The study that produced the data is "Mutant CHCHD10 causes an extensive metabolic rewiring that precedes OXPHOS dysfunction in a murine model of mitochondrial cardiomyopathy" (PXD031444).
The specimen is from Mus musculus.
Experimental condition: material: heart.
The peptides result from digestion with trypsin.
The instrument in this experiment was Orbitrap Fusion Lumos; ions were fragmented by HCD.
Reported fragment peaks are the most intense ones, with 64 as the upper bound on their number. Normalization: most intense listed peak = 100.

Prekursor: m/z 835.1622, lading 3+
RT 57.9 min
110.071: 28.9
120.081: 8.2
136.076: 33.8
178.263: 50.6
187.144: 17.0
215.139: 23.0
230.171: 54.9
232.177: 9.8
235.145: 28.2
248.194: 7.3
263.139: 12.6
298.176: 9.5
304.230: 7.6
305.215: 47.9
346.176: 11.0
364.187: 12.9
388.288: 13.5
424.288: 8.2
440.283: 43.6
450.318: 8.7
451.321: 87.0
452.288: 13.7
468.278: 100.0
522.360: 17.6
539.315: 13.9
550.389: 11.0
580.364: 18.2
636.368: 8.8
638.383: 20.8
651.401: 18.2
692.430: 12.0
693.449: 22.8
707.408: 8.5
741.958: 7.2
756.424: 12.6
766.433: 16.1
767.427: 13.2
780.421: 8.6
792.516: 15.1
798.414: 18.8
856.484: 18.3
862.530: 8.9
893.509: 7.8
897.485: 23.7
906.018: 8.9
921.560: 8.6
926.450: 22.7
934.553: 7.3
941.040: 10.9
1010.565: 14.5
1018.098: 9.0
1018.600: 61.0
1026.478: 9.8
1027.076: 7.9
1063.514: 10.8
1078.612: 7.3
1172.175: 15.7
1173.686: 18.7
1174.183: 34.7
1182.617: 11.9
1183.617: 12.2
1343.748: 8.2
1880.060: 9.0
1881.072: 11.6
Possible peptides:
1. (tmtpro)-YPAGSLQEK(tmtpro)EVLEK(tmtpro) (confidence 0.99)
Formula: C95[13C]21H190N20[15N]6O33
Precursor mass error: +5.3 ppm
Intensity explained: 42%
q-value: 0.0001
Protein's organism: Mus musculus
Order taken from the database: P2-A3, G4-S5, E8-K9
Labelled peaks:
mz,ion
136.076,immonium Y
305.215,intact tag
440.283,a(1)
451.321,y(1)
468.278,b(1)
580.364,y(2)
636.368,b(3)
693.449,y(3)
741.958,y(7)++
780.421,b(5)
792.516,y(4)
856.484,b(10)++
862.530,y(9)++
893.509,b(6)
906.018,b(11)++
921.560,y(5)
934.553,y(11)++
1018.600,y(13)++
1027.076,b(13)++
Apparently also in the isolation window: (tmtpro)-FSVC(cam)VLGDQQHC(cam)DEAK(tmtpro) [z=3] - y(2) 522.360, b(2) 539.315, b(3) 638.383, y(3) 651.401, y(4) 766.433, b(4) 798.414, b(5) 897.485, b(6) 1010.565, y(6) 1063.514, b(8) 1182.617